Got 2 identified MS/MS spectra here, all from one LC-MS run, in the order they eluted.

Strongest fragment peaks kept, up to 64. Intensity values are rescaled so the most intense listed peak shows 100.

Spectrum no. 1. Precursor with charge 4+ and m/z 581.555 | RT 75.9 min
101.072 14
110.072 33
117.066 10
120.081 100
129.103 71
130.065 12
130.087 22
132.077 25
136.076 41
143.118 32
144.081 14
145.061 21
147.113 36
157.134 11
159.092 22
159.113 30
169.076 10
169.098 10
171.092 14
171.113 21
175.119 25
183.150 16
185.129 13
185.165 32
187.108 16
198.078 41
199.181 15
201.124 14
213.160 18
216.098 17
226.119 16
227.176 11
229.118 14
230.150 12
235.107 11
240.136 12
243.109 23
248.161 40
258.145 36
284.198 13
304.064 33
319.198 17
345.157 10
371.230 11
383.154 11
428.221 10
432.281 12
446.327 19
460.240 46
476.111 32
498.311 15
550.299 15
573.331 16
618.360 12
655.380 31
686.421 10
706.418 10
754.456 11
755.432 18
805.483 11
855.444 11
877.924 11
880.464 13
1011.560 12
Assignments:
mz,ion
110.072,imm H
129.103,y1-H2O
130.087,y1-NH3
136.076,imm Y
147.113,y1
159.092,imm W
159.113,a2
169.098,b2-H2O
187.108,b2
226.119,b3-H2O
230.150,y2-H2O
240.136,int. SGL-H2O
248.161,y2
258.145,int. SGL
284.198,int. GLL
319.198,y3
371.230,int. SGLL
432.281,y4
618.360,y5
877.924,y14++
Likeliest peptide: VSGLLVLDYSKDYN[Deamidated]HWLATK
Chance of being right: 0.90

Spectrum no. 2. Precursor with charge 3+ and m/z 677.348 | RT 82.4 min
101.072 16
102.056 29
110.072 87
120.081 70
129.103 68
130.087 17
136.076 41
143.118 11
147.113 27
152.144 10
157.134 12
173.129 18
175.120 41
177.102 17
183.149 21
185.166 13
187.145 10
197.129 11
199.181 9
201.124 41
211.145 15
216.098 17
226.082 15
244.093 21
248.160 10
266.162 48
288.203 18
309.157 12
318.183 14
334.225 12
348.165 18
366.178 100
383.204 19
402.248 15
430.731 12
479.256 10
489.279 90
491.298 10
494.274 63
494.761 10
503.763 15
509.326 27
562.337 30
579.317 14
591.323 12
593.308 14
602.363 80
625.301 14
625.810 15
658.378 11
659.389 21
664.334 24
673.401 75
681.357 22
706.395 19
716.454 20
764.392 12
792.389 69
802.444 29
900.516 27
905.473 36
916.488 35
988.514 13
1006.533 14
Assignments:
mz,ion
101.072,imm Q
102.056,imm E
175.120,y1
226.082,b2-NH3
288.203,y2
402.248,y3
489.279,y4
602.363,y5
673.401,y6
802.444,y7
916.488,y8
Likeliest peptide: [Carbamyl]-QALEMVGQITNEALSNIR
Chance of being right: 0.90

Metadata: The sample material stems from Homo sapiens. Cleavage enzyme: trypsin. Ion dissociation was performed by HCD.